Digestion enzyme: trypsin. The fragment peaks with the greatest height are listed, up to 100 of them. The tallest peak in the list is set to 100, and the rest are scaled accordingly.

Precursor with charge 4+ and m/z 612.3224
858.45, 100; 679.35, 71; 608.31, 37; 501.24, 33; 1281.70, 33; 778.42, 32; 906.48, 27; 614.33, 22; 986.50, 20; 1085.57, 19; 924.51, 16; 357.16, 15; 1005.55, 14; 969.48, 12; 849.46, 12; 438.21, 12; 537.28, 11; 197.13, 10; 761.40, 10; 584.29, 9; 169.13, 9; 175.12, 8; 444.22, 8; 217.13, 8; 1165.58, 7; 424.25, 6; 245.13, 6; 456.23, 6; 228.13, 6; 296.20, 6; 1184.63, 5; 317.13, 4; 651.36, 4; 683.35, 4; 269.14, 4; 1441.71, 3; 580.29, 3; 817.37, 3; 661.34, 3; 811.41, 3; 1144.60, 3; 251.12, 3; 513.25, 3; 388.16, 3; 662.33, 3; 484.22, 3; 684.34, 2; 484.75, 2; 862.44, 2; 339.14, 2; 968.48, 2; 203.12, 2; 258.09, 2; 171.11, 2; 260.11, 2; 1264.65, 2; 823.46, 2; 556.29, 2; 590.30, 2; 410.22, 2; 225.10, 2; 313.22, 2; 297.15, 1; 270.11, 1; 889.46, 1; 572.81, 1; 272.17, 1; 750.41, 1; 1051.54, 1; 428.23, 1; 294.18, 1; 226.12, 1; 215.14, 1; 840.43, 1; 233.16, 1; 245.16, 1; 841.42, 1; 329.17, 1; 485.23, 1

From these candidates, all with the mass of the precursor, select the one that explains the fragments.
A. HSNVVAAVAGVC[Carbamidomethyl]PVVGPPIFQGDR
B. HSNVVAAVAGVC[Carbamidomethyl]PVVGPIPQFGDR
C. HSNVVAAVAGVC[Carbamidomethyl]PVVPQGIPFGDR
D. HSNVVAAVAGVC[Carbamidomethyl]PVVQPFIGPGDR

D; HSNVVAAVAGVC[Carbamidomethyl]PVVQPFIGPGDR. Series b and y, matched ions: 18 for A, 18 for B, 20 for C and 24 for D.

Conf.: 99%
Assignments:
171.11: VA internal
175.12: y1
197.13: PV internal
217.13: PF-CO internal
225.10: b2
226.12: QP internal
228.13: VQ internal
245.13: PF internal
251.12: y5²⁺
258.09: C[Carbamidomethyl]P internal
260.11: VC[Carbamidomethyl] internal
269.14: b5²⁺
270.11: PGD internal
296.20: PVV internal
317.13: GVC[Carbamidomethyl] internal
339.14: b3
357.16: VC[Carbamidomethyl]P internal
388.16: AGVC[Carbamidomethyl] internal
410.22: a4
424.25: PVVQ internal
438.21: b4
444.22: y4
456.23: VC[Carbamidomethyl]PV internal
484.22: y5-NH3
484.75: y9-H2O²⁺
501.24: y5
537.28: b5
590.30: b6-H2O
608.31: b6
614.33: y6
651.36: a7
661.34: b7-H2O
679.35: b7
761.40: y7
778.42: b8
840.43: y8-H2O
841.42: y8-NH3
849.46: b9
858.45: y8
889.46: b10-NH3
906.48: b10
969.48: y9-NH3
986.50: y9
1005.55: b11
1085.57: y10
1165.58: b12
1184.63: y11
1281.70: y12
1441.71: y13